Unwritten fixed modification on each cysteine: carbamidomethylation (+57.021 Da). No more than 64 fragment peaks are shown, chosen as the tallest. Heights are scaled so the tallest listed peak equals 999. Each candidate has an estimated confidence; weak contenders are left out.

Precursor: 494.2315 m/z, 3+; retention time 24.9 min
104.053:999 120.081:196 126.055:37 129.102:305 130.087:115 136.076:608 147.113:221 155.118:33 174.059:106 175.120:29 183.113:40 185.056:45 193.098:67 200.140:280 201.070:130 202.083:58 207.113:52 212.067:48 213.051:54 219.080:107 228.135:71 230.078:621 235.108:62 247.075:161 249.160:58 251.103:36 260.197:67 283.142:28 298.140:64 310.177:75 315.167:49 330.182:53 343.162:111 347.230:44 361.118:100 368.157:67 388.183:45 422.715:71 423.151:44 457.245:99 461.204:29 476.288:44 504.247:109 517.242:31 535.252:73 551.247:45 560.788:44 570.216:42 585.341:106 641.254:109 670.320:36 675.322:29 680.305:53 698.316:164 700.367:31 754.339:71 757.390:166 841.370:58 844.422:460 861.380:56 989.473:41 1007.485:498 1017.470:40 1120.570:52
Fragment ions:
147.113	y1
310.177	y2
457.245	y3
585.341	y4
700.367	y5
757.390	y6
844.422	y7
422.715	y7^2
1007.485	y8
504.247	y8^2
1120.570	y9
560.788	y9^2
675.322	y11^2
247.075	b2
361.118	b3
129.102	y1-H2O
130.087	y1-NH3
989.473	y8-H2O
219.080	a2
200.140	internal NI-CO
202.083	internal DN-CO
228.135	internal NI
230.078	internal DN
251.103	internal YS
343.162	internal DNI
388.183	internal SGDK
423.151	internal YSGD
104.053	Imm-M
120.081	Imm-F
136.076	Imm-Y
Shortlist: {"MDNIYSGDKFYK": "firm, 99%"}
PTMs: none; Molecular formula: C67H97N15O21S; Explained intensity: 75%; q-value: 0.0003; Protein: Apolipoprotein B-100 (Apob, E9Q414); Position in protein: 1770-1781

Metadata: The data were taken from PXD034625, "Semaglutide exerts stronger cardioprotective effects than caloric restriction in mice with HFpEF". The biological material was derived from Mus musculus. Recorded for this sample: material: blood plasma. Cleaved with trypsin. Fragmentation was done with HCD.